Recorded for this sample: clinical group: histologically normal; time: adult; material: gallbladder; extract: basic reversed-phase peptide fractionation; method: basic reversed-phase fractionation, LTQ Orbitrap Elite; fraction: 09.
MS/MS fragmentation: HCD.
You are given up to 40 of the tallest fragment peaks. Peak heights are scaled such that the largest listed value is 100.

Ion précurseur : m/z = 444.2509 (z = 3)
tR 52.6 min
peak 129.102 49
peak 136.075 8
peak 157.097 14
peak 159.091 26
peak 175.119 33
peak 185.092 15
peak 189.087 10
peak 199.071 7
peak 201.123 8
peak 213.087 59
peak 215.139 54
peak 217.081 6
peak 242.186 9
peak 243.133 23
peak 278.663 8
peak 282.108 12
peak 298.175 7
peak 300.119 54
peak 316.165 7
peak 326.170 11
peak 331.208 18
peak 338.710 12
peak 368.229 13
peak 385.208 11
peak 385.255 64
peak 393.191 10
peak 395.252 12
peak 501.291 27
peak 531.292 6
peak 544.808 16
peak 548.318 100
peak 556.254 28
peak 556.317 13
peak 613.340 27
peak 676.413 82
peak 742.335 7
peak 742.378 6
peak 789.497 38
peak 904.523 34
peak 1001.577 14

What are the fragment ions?
y1 +R 175.119, y3 +PL 385.255, y4 +Y 548.318, y5 +K 676.413, y5++ 338.710, y6 +I 789.497, y6++ 395.252, y7 +D 904.523, y8 +P 1001.577, y8++ 501.291, y9++ +S 544.808, b2 +LE 243.133, y3-NH3 368.229, y4-NH3 531.292, a2 215.139, internal SP-CO 157.097, internal SP 185.092, internal ES-CO 189.087, internal ES-H2O 199.071, internal PD 213.087, internal ES 217.081, internal IK 242.186, internal SPD-H2O 282.108, internal SPD 300.119, internal PDI 326.170, Y immonium 136.075

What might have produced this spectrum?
{"LESPDIKYPLR": "99%"}

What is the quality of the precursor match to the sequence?
Taking 444.2504 as the calculated m/z, the error equals +1.2 ppm.

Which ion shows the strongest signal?
The signal at m/z 548.318 corresponds to y4, namely the last 4 residues (YPLR), charge 1+.